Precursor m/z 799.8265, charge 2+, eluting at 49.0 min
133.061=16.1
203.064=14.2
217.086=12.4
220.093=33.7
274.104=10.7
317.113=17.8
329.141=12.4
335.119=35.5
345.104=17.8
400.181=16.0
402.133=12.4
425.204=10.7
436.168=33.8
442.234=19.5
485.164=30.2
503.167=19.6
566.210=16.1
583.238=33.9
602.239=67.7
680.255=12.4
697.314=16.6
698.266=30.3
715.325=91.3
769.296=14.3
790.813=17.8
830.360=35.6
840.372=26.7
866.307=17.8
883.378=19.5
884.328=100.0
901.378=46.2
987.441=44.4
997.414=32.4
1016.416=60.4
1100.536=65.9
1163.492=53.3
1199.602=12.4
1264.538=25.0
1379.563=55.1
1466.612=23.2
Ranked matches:
1. TGDGGDVIDADFTDSN, 99%
Modified residues: none | Calculated mass: 1597.6380 Da | Mass error: +0.3 ppm | Intensity explained: 81% | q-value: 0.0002 | Observed mass: 1597.638 Da
Explained peaks:
- y1, 133.061
- y2-NH3, 203.064
- y2, 220.093
- b3, 274.104
- y3-H2O, 317.113
- y3, 335.119
- int DGGD, 345.104
- y4, 436.168
- b6-H2O, 485.164
- b6, 503.167
- y5-NH3, 566.210
- y5, 583.238
- b7, 602.239
- y6-H2O, 680.255
- b8-H2O, 697.314
- y6, 698.266
- b8, 715.325
- y7, 769.296
- prec-H2O++, 790.813
- b9, 830.360
- y8-H2O, 866.307
- b10-H2O, 883.378
- y8, 884.328
- b10, 901.378
- y9, 997.414
- b11, 1016.416
- b12, 1163.492
- b13, 1264.538
- b14, 1379.563
- b15, 1466.612

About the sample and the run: Embryos from imbibed half-grains were extracted in 8 M urea, digested with Lys-C and trypsin, and SDB-XC desalted. Phosphopeptides were enriched by HAMMOC titania tips and analysed by LC-MS/MS on a TripleTOF 5600. Sample conditions: organism: Hordeum vulgare; strain: Golden Promise; material: embryo; extract: phosphopeptide enrichment (HAMMOC, titania). Protein cleavage by trypsin. Recorded on TripleTOF 5600.